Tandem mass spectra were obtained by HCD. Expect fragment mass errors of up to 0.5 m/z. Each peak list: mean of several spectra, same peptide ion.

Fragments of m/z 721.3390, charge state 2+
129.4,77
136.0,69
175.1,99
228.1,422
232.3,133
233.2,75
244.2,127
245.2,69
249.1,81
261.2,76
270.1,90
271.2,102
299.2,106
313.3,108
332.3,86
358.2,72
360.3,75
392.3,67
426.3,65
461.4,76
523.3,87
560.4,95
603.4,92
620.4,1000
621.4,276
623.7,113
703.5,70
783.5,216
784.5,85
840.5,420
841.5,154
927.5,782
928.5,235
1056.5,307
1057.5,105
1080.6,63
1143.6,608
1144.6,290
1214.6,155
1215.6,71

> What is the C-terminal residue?
The residue is arginine (R).

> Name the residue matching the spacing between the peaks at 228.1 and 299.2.
Taking the difference yields 71.1, in agreement with alanine (A), residue mass 71.0.

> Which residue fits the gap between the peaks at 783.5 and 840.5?
The separation is 57.0, consistent with glycine (G) at residue mass 57.0.

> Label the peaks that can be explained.
175.1 → y1 +R
232.3 → y2 +G
360.3 → y3 +Q
523.3 → y4 +Y
620.4 → y5 +P
783.5 → y6 +Y
840.5 → y7 +G
927.5 → y8 +S
1056.5 → y9 +E
1143.6 → y10 +S
1214.6 → y11 +A
228.1 → b3 +GGL
299.2 → b4 +A
603.4 → y5-NH3
271.2 → a4
358.2 → a5
136.0 → imm Y
621.4 → y5 isotope
784.5 → y6 isotope
841.5 → y7 isotope
928.5 → y8 isotope
1057.5 → y9 isotope
1144.6 → y10 isotope
1215.6 → y11 isotope

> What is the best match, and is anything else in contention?
GGLASESGYPYQGR
P(correct): 99%

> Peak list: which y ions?
y1, y2, y3, y4, y5, y6, y7, y8, y9, y10 and y11.